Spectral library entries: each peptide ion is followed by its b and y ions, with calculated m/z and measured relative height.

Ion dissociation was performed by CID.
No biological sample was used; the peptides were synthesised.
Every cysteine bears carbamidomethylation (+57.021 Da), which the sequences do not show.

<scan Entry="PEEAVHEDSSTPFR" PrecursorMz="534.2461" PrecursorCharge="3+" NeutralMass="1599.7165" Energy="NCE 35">
<peak_mz>752.339 687.818 809.379 419.240 454.193 694.352 332.158 526.251 396.680 938.421 623.297 227.103 520.288 607.320 663.310 538.244 497.709 356.145 427.182 587.778 469.714 1075.480 640.276 175.119 591.749 210.124 405.193 792.352 322.187 713.810 907.379 1182.491 260.648 994.411</peak_mz>
<RelativeIntensity>999 927 546 536 463 443 422 391 371 360 309 268 268 237 227 155 144 134 113 113 72 62 51 41 41 31 31 31 21 21 21 21 10 10</RelativeIntensity>
<label>"y13++" "y12++" "y7" "y3" "b8++" "y6" "b6++" "b5" "b7++" "y8" "y11++" "b2" "y4" "y5" "b6" "y9++" "b9++" "b3" "b4" "y10++" "y8++" "y9" "b12++" "y1" "b11++" "y3++" "y7++" "b7" "y2" "b13++" "b8" "b11" "y4++" "b9"</label>
</scan>

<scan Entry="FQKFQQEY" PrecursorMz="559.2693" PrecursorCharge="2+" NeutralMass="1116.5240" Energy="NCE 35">
<peak_mz>551.298 842.404 468.732 276.134 679.356 404.229 807.415 714.309 936.457 485.735 182.081 421.706 439.182 311.124 340.182</peak_mz>
<RelativeIntensity>999 862 725 561 493 274 260 205 192 164 123 110 110 14 14</RelativeIntensity>
<label>"b4" "y6" "b7++" "b2" "b5" "b3" "b6" "y5" "b7" "y7++" "y1" "y6++" "y3" "y2" "b5++"</label>
</scan>

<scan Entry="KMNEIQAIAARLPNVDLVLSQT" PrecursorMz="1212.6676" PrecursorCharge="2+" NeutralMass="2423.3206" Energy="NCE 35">
<peak_mz>1045.593 989.051 1153.138 1089.109 1339.751 1496.843 1764.943 928.492 939.517 1085.584 1425.806 882.975 1226.667 1354.769 999.529 1649.916 1070.566 1609.927 1680.964 1809.023 815.408 825.461 616.312 744.371 1198.668 1550.847 1878.027 1977.095 660.393 874.488 1922.107 1148.620 1436.804 448.240 503.228 547.309 670.379 775.927 988.531 1026.078 1083.100 613.837 840.986 905.015 961.557</peak_mz>
<RelativeIntensity>999 889 809 470 470 390 250 220 210 210 210 200 180 160 140 140 120 120 120 90 80 70 60 60 50 50 50 50 40 40 40 30 30 20 20 20 20 20 20 20 20 10 10 10 10</RelativeIntensity>
<label>"b19++" "b18++" "b21++" "b20++" "b12" "y14" "b16" "b8" "b17++" "y10" "y13" "b16++" "b11" "y12" "b9" "b15" "b10" "y15" "y16" "y17" "b7" "b15++" "b5" "b6" "y11" "b14" "b17" "b18" "y6" "y8" "y18" "y21++" "b13" "y4" "b4" "y5" "b12++" "b14++" "y9" "y19++" "y20++" "b11++" "y16++" "y17++" "y18++"</label>
</scan>

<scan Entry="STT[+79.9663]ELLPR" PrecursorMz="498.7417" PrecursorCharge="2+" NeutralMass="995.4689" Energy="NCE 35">
<peak_mz>272.172 385.256 627.382 404.702 612.228 725.312 808.396 175.119 455.226 189.087 370.101 822.365</peak_mz>
<RelativeIntensity>999 689 310 270 270 260 170 100 100 80 50 20</RelativeIntensity>
<label>"y2" "y3" "y5" "y6++" "b5" "b6" "y6" "y1" "y7++" "b2" "b3" "b7"</label>
</scan>

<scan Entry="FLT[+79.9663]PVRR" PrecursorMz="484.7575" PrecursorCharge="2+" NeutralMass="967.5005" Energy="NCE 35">
<peak_mz>527.341 442.174 354.681 264.174 708.355 411.223 175.119 794.396 821.439 261.160 331.220 430.288 397.702 539.227 638.295</peak_mz>
<RelativeIntensity>999 829 709 440 260 220 200 150 150 130 100 30 20 20 20</RelativeIntensity>
<label>"y4" "b3" "y5++" "y4++" "y5" "y6++" "y1" "b6" "y6" "b2" "y2" "y3" "b6++" "b4" "b5"</label>
</scan>

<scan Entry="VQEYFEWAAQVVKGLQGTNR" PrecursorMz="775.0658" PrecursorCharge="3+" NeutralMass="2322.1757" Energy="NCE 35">
<peak_mz>1048.532 984.010 902.479 764.423 828.944 671.383 635.865 357.177 745.395 228.134 437.249 447.231 520.240 575.290 600.346 1112.561 486.783 536.317 667.309</peak_mz>
<RelativeIntensity>999 310 220 130 110 60 50 30 30 20 20 20 20 20 20 20 10 10 10</RelativeIntensity>
<label>"y18++" "y17++" "y16++" "y14++" "y15++" "y13++" "y12++" "b3" "y7" "b2" "y8++" "y4" "b4" "y5" "y11++" "y19++" "y9++" "y10++" "b5"</label>
</scan>

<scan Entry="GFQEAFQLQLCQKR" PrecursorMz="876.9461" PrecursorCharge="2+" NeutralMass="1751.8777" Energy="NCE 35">
<peak_mz>832.446 945.530 1073.588 1220.657 704.387 591.303 646.351 1291.694 710.872 774.901 921.446 431.272 533.235 680.304 1162.589 610.832 848.435 1420.737 808.362 1049.505 462.198 303.214 1450.678 333.156 1578.773 1322.620 537.298 789.890 1548.795</peak_mz>
<RelativeIntensity>999 949 789 759 749 659 420 330 240 220 220 200 180 180 160 150 140 140 110 100 80 70 70 60 60 50 20 20 10</RelativeIntensity>
<label>"y6" "y7" "y8" "y9" "y5" "y4" "y10++" "y10" "y11++" "y12++" "b8" "y3" "b5" "b6" "b10" "y9++" "y13++" "y11" "b7" "b9" "b4" "y2" "b12" "b3" "b13" "b11" "y8++" "b13++" "y12"</label>
</scan>

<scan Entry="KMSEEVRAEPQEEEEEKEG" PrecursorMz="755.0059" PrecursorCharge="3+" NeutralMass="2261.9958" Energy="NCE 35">
<peak_mz>1067.958 965.920 1002.437 1029.968 901.399 829.879 836.878 1060.509 530.758 707.835 772.357 1203.501 894.400 602.254 462.219 720.305 643.314 958.921 333.177 605.260 849.347 591.262 780.345 978.390 702.294 704.328 260.143 466.237 476.217 579.285 1285.620 1414.663 1543.706 1672.748</peak_mz>
<RelativeIntensity>999 799 769 390 340 200 170 170 150 120 120 100 90 80 70 70 50 50 40 40 40 30 30 30 20 20 10 10 10 10 10 10 10 10</RelativeIntensity>
<label>"y18++" "b16++" "y17++" "b17++" "b15++" "y14++" "b14++" "b9" "b9++" "b12++" "b13++" "y10" "y15++" "y10++" "y4" "y6" "b11++" "y16++" "y3" "b5" "y7" "y5" "y13++" "y8" "y12++" "b6" "b2" "b8++" "b4" "b10++" "b11" "b12" "b13" "b14"</label>
</scan>

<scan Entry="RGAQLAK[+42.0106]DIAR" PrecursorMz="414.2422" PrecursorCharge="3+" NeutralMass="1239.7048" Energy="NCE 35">
<peak_mz>384.230 474.267 644.373 526.310 299.177 322.690 358.208 498.285 246.156 597.347 263.658 533.804 359.240 715.410 441.743 175.119 285.167 882.479 207.116 237.637 767.452 542.809 828.494</peak_mz>
<RelativeIntensity>999 939 859 559 500 360 300 260 210 200 190 190 170 170 160 60 50 40 20 20 20 10 10</RelativeIntensity>
<label>"b7++" "y4" "y5" "b5" "b6++" "y5++" "y6++" "b9++" "y2" "b6" "b5++" "b10++" "y3" "y6" "b8++" "y1" "b3" "b8" "b4++" "y4++" "b7" "y10++" "y7"</label>
</scan>

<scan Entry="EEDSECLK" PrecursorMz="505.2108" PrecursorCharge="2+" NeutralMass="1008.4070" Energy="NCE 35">
<peak_mz>420.228 549.270 751.329 636.302 376.168 147.113 260.197 374.119 863.309 461.151 259.092 440.689 590.194 750.225 880.372 275.139 318.655</peak_mz>
<RelativeIntensity>999 590 318 303 182 151 151 136 91 76 61 61 30 30 30 15 15</RelativeIntensity>
<label>"y3" "y4" "y6" "y5" "y6++" "y1" "y2" "b3" "b7" "b4" "b2" "y7++" "b5" "b6" "y7" "y4++" "y5++"</label>
</scan>

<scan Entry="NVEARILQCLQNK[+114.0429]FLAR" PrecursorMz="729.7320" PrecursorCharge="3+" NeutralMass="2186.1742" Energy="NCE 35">
<peak_mz>987.539 862.489 506.309 924.526 990.548 796.468 542.782 748.446 923.017 841.444 720.375 1197.641 246.156 359.240 914.978 971.520 632.335 683.383 1084.557 599.324 1325.699 570.299 696.364 552.320 887.499 1007.039 1103.632 663.353 1263.663 343.161 462.767 809.448 431.748 752.906 1439.742 214.119 374.727 495.778 1037.073 342.195 398.737 414.198</peak_mz>
<RelativeIntensity>999 370 320 310 300 270 190 140 140 120 110 110 100 100 100 100 90 90 90 80 80 70 70 60 60 60 60 50 50 40 40 40 30 30 30 20 20 20 20 10 10 10</RelativeIntensity>
<label>"y15++" "y6" "y4" "b8" "y7" "b7" "b9++" "y5" "y14++" "b13++" "b12++" "b10" "y2" "y3" "b14++" "b15++" "y9++" "b6" "b9" "b10++" "b11" "b5" "y10++" "y8++" "y13++" "b16++" "y8" "b11++" "y9" "b3" "b8++" "y12++" "y6++" "y11++" "b12" "b2" "y5++" "y7++" "y16++" "b6++" "b7++" "b4"</label>
</scan>

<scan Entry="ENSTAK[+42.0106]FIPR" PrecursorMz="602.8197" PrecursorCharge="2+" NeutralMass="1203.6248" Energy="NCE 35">
<peak_mz>272.172 532.324 702.430 385.256 773.467 933.468 467.237 874.515 961.547 481.277 503.210 437.761 538.298 673.315 175.119 820.384 244.093 331.125 432.173 1075.589 351.719 387.237 410.695 515.764 1030.520</peak_mz>
<RelativeIntensity>999 519 460 380 220 200 180 130 120 90 70 60 60 60 40 40 30 30 30 30 20 20 20 20 20</RelativeIntensity>
<label>"y2" "y4" "y5" "y3" "y6" "b8" "b8++" "y7" "y8" "y8++" "b5" "y7++" "y9++" "b6" "y1" "b7" "b2" "b3" "b4" "y9" "y5++" "y6++" "b7++" "b9++" "b9"</label>
</scan>